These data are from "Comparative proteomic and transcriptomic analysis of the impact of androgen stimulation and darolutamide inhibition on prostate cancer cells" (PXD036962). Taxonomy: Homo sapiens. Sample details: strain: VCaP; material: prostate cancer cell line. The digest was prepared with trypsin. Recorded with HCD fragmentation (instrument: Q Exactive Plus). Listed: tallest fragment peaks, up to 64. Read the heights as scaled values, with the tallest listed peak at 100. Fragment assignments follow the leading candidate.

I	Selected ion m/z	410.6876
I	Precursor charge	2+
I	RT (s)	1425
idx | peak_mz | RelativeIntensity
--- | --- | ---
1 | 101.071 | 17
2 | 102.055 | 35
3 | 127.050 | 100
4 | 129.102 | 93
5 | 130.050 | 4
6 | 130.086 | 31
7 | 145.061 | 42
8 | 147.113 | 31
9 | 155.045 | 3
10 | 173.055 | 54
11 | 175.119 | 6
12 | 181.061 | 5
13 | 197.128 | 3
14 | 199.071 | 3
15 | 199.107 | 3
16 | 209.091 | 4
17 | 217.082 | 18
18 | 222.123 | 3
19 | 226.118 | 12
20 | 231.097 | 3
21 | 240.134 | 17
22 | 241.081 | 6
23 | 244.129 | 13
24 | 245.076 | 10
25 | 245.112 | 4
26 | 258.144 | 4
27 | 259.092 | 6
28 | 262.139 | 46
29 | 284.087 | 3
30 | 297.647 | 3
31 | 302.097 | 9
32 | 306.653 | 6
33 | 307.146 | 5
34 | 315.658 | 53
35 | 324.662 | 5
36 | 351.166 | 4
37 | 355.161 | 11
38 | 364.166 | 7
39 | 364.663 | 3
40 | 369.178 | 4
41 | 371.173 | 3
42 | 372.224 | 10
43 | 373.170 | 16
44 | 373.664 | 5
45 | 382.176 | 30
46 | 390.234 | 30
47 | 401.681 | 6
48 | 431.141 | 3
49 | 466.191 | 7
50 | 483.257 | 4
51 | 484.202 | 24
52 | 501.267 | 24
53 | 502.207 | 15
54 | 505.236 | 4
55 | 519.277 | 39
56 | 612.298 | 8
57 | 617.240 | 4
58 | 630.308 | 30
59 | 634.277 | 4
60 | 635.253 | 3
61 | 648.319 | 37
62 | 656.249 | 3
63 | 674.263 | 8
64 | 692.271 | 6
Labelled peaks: no ion series assigned
First choice: no reliable match